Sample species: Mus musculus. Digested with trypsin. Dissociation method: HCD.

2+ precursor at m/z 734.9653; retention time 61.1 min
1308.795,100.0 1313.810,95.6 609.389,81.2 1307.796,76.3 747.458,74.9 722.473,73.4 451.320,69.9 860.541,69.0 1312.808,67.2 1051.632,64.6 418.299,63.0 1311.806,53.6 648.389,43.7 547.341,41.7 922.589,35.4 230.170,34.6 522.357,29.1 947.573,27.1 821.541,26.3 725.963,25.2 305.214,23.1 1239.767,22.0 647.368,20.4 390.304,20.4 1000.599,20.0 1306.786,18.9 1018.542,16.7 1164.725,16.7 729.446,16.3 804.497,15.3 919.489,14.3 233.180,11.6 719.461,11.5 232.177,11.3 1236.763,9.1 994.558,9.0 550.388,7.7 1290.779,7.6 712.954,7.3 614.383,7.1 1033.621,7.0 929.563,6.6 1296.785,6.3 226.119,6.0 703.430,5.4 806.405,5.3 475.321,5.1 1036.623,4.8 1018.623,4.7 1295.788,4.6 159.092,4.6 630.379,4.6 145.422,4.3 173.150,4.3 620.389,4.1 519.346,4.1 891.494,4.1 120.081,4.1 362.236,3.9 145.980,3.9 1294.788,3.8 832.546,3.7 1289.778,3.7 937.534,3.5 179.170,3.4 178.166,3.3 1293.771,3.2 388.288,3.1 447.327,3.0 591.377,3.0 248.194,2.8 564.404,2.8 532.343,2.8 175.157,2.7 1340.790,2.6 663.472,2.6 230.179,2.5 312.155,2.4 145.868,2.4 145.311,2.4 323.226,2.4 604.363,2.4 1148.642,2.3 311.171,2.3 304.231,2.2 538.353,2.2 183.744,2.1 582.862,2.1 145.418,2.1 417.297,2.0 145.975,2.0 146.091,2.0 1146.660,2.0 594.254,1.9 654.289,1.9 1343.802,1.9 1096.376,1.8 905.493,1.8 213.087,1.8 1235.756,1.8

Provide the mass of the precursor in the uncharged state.
It comes to 1467.916 Da, via (m/z − 1.00728) × 2.

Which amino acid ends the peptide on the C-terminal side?
Residue: lysine (K).

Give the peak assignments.
y1+ 451.32
y2+ 522.36
y3+ 609.39
y4+ 722.47
y5+ 821.54
y6+ 922.59
y7+ 1051.63
b1+ 418.30
b2+ 547.34
b3+ 648.39
b4+ 747.46
b5+ 860.54
b6+ 947.57
y3-H2O+ 591.38
y7-H2O+ 1033.62
b3-H2O+ 630.38
b4-H2O+ 729.45
b6-H2O+ 929.56
b7-H2O+ 1000.60
a1+ 390.30
a2+ 519.35
a3+ 620.39
a4+ 719.46
a5+ 832.55
p-H2O++ 725.96
cleaved tag 305.21

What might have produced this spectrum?
(tmtpro)-IETVISAK(tmtpro) (confidence 99%)